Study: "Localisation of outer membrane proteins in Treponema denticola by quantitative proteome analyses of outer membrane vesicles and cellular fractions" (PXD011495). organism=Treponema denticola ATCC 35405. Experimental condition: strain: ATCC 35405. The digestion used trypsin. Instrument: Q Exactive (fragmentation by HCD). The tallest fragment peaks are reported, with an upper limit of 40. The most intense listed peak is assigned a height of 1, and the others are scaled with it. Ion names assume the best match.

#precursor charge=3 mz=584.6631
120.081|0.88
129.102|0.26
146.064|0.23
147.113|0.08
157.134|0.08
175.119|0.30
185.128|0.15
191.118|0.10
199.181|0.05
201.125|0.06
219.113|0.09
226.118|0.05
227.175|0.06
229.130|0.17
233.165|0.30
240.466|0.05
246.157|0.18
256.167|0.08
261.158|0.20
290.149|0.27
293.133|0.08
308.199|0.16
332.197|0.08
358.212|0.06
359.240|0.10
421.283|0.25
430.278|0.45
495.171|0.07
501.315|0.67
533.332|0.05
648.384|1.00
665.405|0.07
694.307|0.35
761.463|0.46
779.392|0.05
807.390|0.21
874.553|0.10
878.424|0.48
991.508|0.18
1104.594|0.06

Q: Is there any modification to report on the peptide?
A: Nope.

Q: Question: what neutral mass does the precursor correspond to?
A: 1750.967 Da, from (m/z − 1.00728) × 3.

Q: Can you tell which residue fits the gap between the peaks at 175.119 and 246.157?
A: The difference is 71.038, which corresponds to alanine (A), residue mass 71.037.

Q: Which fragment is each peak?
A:
175.119	y1 +R
246.157	y2 +A
359.240	y3 +L
430.278	y4 +A
501.315	y5 +A
648.384	y6 +F
761.463	y7 +L
874.553	y8 +I
694.307	b6
807.390	b7 +I
878.424	b8 +A
991.508	b9 +I
1104.594	b10 +L
229.130	y2-NH3
779.392	a7
157.134	int(IA-CO)
185.128	int(IA)
191.118	int(FA-CO)
199.181	int(IL-CO)
219.113	int(FA)
227.175	int(IL)
233.165	int(LF-CO)
256.167	int(AAL)
261.158	int(LF)
290.149	int(FAA)
332.197	int(LFA)
495.171	int(DTYD)
120.081	imm F

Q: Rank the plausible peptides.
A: KADTYDIAILFAALAR
Conf.: 0.99
Not ruled out: nothing close

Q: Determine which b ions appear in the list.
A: b6, b7, b8, b9 and b10.

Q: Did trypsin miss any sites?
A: The sequence shows 1: after K1.